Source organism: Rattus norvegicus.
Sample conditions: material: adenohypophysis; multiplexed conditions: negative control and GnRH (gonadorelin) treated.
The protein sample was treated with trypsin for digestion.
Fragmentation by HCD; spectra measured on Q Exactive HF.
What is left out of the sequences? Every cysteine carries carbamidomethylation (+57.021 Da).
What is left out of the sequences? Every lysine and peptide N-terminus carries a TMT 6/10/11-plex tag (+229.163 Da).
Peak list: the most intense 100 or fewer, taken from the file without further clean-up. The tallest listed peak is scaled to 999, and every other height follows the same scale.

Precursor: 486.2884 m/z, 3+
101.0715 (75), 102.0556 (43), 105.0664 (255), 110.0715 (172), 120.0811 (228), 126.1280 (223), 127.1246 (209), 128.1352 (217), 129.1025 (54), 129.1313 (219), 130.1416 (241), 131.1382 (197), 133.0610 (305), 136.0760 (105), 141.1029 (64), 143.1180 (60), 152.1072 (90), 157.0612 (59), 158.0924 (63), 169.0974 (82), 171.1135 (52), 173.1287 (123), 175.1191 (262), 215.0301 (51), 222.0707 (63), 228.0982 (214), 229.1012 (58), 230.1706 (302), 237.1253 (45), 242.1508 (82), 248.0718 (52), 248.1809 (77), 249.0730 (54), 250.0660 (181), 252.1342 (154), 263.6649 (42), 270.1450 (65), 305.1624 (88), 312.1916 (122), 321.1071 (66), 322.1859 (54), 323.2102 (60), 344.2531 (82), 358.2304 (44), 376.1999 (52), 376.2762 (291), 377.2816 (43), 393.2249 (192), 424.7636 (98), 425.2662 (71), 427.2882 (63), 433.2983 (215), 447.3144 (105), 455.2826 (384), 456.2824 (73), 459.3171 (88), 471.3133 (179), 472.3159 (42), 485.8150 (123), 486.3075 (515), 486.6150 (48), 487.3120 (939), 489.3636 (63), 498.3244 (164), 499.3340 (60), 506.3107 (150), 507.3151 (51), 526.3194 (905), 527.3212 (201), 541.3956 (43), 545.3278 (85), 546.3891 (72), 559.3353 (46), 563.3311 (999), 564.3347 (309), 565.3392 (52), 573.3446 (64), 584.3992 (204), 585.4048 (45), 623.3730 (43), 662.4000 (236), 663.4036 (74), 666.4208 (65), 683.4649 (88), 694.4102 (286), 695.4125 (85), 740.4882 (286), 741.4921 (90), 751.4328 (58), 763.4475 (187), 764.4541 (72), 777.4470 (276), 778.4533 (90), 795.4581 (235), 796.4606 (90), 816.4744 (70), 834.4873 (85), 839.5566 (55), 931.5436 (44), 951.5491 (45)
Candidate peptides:
  PQAPATVGLAFR: 0.99
Modifications: only the fixed ones | Formula: C64[13C]4H110N17[15N]O17 | Matched intensity: 57% | Bond coverage: 10 of 11 | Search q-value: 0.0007 | Stretches of unproven order: P1-Q2
Annotated peaks: 563.33 (y5); 526.32 (b3); 455.28 (b2); 564.33 (y5 iso1); 230.17 (cleaved tag); 694.41 (b5); 777.45 (b6-H2O); 175.12 (y1); 130.14 (reporter); 662.40 (y6); 795.46 (b6); 120.08 (imm F); 126.13 (reporter); 129.13 (reporter); 128.14 (reporter); 127.12 (reporter); 527.32 (b3 iso1); 131.14 (reporter); 393.22 (y3); 763.45 (y7); 498.32 (a3); 252.13 (internal PAT-H2O); 506.31 (y4); 778.45 (b6-H2O iso1); 796.46 (b6 iso1); 305.16 (y2-NH3); 834.49 (y8); 695.41 (b5 iso1); 242.15 (internal GLA); 169.10 (internal AP); 101.07 (imm Q); 663.40 (y6 iso1); 456.28 (b2 iso1); 764.45 (y7 iso1); 816.47 (y8-H2O); 270.15 (internal PAT); 141.10 (internal AP-CO); 427.29 (a2); 158.09 (y1-NH3); 143.12 (internal GL-CO); 322.19 (y2); 565.34 (y5 iso2); 171.11 (internal GL); 376.20 (y3-NH3); 507.32 (y4 iso1); 951.55 (b8); 931.54 (y9); 623.37 (b4)